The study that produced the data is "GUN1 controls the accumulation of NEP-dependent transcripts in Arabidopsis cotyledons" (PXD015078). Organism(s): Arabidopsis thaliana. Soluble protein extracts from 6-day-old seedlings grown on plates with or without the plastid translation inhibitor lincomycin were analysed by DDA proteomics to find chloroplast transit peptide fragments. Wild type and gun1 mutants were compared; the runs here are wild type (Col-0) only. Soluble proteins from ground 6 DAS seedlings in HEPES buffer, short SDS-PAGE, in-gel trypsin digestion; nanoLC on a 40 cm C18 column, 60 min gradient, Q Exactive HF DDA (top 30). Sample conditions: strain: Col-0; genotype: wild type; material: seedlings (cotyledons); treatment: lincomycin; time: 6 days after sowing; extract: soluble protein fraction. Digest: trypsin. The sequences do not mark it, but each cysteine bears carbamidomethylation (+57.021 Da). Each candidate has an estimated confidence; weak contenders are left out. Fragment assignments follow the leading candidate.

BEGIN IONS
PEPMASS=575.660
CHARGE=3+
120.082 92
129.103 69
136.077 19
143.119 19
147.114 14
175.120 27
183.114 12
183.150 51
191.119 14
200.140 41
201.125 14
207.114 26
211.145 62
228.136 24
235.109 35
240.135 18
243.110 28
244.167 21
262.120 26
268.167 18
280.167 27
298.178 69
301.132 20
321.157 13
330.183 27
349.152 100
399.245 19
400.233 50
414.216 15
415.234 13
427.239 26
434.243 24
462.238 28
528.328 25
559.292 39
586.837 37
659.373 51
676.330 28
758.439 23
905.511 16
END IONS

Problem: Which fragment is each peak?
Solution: 175.120 [y1+ +R]; 400.233 [y3+ +PQ]; 528.328 [y4+ +K]; 659.373 [y5+ +M]; 758.439 [y6+ +V]; 905.511 [y7+ +F]; 586.837 [y10++ +PGL]; 268.167 [a3+]; 415.234 [PGLF internal]; 120.082 [immonium F]

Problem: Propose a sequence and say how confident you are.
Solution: (pyro)-QAIEKPGLFVMKPQR (0.99)

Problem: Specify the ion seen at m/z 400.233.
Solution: m/z 400.233 is labelled y3+, which refers to the last 3 residues (PQR), charge 1+.